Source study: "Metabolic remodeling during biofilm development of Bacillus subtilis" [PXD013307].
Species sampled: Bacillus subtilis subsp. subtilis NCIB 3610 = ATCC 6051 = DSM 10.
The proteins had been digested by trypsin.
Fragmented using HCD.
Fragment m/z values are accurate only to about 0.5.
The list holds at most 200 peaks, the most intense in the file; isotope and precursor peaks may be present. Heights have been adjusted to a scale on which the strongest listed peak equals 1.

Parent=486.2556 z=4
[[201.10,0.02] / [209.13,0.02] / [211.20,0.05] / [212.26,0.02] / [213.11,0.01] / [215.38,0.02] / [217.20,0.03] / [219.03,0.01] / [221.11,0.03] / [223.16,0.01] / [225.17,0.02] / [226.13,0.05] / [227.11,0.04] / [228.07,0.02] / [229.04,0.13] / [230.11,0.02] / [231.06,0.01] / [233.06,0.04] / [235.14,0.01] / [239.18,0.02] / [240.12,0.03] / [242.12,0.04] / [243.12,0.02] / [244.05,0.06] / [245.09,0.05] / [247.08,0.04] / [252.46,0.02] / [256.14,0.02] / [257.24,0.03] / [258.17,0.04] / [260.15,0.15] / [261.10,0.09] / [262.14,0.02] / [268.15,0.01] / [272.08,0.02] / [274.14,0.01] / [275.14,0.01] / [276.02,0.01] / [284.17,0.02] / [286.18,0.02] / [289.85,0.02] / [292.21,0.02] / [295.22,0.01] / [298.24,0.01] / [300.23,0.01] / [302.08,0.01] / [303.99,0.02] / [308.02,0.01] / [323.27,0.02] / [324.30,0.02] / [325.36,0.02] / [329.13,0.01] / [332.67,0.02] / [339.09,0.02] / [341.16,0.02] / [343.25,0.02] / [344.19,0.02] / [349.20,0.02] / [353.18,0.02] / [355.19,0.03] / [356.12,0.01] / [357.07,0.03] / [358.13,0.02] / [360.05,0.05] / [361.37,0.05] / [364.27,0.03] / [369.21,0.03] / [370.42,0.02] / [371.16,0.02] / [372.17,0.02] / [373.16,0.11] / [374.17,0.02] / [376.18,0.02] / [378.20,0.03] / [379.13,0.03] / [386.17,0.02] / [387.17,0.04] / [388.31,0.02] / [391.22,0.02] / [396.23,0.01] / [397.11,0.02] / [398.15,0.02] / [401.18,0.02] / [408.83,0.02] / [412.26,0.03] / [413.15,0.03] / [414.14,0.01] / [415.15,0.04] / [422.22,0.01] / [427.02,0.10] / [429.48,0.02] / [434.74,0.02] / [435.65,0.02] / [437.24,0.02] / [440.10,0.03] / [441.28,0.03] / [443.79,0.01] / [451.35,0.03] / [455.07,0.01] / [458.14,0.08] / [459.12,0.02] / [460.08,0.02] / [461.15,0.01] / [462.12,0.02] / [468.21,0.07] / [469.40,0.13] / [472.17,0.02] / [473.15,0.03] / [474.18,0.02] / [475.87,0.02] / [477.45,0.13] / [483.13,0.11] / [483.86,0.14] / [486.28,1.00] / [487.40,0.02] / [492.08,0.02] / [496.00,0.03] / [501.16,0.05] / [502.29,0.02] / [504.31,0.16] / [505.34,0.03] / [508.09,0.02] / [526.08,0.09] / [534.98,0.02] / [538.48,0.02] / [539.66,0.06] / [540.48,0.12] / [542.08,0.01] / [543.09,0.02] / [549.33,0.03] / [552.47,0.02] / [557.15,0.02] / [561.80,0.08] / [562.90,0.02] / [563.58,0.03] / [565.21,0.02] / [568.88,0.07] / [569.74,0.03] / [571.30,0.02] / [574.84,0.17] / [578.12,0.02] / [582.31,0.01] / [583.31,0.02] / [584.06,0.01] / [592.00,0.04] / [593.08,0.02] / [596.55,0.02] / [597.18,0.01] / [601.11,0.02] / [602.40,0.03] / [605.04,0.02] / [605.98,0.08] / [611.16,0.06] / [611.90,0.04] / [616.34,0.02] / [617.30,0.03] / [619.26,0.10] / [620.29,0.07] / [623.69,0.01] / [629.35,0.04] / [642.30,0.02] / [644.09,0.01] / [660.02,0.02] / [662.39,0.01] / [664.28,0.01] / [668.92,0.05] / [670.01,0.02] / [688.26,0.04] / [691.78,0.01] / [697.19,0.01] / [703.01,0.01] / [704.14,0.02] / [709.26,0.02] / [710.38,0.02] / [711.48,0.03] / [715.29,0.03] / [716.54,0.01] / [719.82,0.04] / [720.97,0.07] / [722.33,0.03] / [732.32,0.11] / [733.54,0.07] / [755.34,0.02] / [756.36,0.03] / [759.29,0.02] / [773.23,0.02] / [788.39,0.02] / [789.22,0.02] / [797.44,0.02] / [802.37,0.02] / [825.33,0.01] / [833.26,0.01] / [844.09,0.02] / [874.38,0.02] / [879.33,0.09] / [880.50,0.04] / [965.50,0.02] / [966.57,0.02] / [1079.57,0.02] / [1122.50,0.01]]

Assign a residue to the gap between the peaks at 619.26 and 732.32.
The residue matching the gap of 113.06 is leucine or isoleucine (L/I), residue mass 113.08.

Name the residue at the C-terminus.
Lysine (K).

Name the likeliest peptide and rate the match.
GYKQEDVDKFLDMIIK
Estimated probability: 99%

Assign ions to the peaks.
260.15 is y2 +IK, 373.16 is y3 +I, 619.26 is y5 +DM, 732.32 is y6 +L, 879.33 is y7 +F, 1122.50 is y9 +DK, 611.16 is y10++ +V, 668.92 is y11++ +D, 797.44 is y13++ +QE, 574.84 is y14+++ +K, 468.21 is b8++, 605.98 is b10++ +KF, 662.39 is b11++ +L, 504.31 is y4 or y8++, 561.80 is y9++ or b14+++, 374.17 is y3 13C, 880.50 is y7 13C

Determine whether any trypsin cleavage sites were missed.
n = 2; after K3 and K9.

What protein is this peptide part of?
Cell cycle protein GpsB (gpsB, P0CI74), residues 24 to 39.

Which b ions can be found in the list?
b8, b10 and b11.

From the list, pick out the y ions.
y2, y3, y5, y6, y7, y9, y10, y11, y13 and y14.